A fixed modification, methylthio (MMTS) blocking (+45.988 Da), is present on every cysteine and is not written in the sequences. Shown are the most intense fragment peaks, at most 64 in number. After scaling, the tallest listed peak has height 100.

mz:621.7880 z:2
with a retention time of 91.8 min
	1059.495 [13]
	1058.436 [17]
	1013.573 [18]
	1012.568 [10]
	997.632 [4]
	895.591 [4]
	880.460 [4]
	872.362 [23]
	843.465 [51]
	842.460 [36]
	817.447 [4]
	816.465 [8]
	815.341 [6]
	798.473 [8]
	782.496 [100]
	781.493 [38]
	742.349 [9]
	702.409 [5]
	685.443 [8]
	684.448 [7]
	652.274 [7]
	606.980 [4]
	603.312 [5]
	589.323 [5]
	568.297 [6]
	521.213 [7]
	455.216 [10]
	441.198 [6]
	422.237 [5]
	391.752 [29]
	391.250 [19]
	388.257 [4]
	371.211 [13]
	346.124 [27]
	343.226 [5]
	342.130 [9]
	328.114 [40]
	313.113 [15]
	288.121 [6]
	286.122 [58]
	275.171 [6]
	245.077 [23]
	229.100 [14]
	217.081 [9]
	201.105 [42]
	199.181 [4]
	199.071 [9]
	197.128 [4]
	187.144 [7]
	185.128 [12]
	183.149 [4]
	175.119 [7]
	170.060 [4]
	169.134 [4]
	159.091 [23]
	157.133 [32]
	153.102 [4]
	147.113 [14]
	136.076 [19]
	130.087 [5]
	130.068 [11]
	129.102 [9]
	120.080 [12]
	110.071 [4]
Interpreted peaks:
y1: 147.113
y3: 388.257
y5: 652.274
y6: 815.341
y7: 872.362
y8: 1058.436
b2: 185.128
b3: 371.211
y1-18: 129.102
y1-17: 130.087
y8-17^2: 521.213
a2: 157.133
imm(Y): 136.076
imm(W): 159.091
Best hit: AIWGYCDQLK, 0.99
Modified residues: only the fixed ones
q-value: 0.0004

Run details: The origin of the sample is Rattus norvegicus. Sample conditions: strain: BXH6 recombinant inbred; material: liver; genotype: Tuft1 nonsense mutant. Enzyme: trypsin. Fragmentation by HCD; spectra measured on Orbitrap Exploris 480.